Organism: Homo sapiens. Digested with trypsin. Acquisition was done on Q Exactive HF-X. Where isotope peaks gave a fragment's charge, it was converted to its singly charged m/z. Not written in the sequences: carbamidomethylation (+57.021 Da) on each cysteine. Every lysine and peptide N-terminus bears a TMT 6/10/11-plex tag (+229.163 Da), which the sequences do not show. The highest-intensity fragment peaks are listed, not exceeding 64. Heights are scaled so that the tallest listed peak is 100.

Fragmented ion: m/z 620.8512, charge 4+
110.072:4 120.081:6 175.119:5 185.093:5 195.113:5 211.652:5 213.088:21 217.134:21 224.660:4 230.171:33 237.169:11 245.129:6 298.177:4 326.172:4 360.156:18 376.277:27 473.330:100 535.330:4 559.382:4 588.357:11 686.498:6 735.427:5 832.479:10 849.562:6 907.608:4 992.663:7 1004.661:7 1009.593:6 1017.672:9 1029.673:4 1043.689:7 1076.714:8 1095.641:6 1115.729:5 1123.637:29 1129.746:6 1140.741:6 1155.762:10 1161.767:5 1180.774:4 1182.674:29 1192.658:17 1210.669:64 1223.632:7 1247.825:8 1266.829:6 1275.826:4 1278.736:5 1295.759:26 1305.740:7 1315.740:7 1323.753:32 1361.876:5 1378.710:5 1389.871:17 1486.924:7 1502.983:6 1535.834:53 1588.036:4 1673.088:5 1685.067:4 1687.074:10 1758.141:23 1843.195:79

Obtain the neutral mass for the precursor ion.
That works out to 2479.376 Da: (m/z − 1.00728) × 4.

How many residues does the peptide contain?
The peptide has 15 residues.

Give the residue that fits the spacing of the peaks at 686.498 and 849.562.
Observed difference: 163.064. Matching residue: tyrosine (Y). Residue mass: 163.063.

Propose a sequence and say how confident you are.
VKYCNSLPDIPFDPK (confident, 99%)

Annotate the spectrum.
120.081: immonium F | 185.093: int PD-CO | 213.088: int PD | 217.134: int PF-CO | 230.171: intact tag | 237.169: y(2)++ | 245.129: int PF | 298.177: int SLP | 326.172: int LPD | 360.156: int PFD | 376.277: y(1) | 473.330: y(2) | 588.357: y(3) | 686.498: b(2) | 735.427: y(4) | 832.479: y(5) | 849.562: b(3) | 1009.593: b(4) | 1095.641: a(5) | 1123.637: b(5) | 1182.674: a(6) | 1192.658: b(6)-H2O | 1210.669: b(6) | 1295.759: a(7) | 1305.740: b(7)-H2O | 1323.753: b(7) | 1535.834: b(9)

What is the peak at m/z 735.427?
m/z 735.427 is labelled y(4), which refers to the last 4 residues (FDPK), charge 1+.